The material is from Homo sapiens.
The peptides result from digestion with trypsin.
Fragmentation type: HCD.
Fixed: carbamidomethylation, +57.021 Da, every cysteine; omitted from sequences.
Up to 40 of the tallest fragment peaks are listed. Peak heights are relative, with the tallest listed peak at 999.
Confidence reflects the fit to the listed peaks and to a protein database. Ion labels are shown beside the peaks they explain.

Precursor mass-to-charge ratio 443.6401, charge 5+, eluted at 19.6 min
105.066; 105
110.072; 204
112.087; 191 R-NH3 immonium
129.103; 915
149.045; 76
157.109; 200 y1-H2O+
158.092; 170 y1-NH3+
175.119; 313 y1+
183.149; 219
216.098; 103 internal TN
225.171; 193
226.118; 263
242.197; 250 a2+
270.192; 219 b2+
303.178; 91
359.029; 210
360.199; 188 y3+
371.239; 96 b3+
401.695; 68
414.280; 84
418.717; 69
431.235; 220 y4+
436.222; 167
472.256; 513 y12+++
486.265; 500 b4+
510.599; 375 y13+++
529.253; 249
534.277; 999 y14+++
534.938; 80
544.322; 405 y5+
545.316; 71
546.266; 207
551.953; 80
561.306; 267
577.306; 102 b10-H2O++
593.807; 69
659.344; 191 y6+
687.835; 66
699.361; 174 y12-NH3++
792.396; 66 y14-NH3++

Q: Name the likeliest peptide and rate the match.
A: RITDKADTNRDRIDIANAR (0.99)

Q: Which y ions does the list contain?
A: y1, y3, y4, y5, y6, y12, y13 and y14.

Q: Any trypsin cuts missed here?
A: It contains 4, located after R1, K5, R10 and R12.

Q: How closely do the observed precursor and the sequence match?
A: With a calculated m/z of 443.6398, the error comes to +0.7 ppm.

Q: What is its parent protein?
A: Synaptosomal-associated protein 23 (SNAP23, O00161), residues 186 to 204.